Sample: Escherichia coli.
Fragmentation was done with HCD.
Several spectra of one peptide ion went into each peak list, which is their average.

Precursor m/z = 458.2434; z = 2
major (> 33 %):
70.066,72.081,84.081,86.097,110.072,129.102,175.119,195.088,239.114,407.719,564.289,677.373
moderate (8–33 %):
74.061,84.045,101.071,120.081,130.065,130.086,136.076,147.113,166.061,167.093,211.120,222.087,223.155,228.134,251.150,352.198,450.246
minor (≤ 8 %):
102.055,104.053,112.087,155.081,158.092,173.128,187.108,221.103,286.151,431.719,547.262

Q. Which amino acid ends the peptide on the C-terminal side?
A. Arginine, R.

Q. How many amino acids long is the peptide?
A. It contains 7 residues.

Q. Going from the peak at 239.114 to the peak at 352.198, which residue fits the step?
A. Between the peaks lies a gap of 113.084, matching leucine or isoleucine (L/I), for which the residue mass is 113.084.

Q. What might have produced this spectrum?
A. THLNFQR
Confidence: 0.99

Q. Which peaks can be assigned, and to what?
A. y1+ (175.12), y3+ (450.25), y4+ (564.29), y5+ (677.37), y6++ (407.72), b2+ (239.11), b3+ (352.20), y1-NH3+ (158.09), y2-NH3+ (286.15), y4-NH3+ (547.26), b2-H2O+ (221.10), a1+ (74.06), a2+ (211.12), HL-CO internal (223.16), LN internal (228.13), HL internal (251.15), Imm-Q-NH3 (84.05), Imm-L/I (86.10), Imm-Q (101.07), Imm-H (110.07), Imm-R-NH3 (112.09), Imm-F (120.08)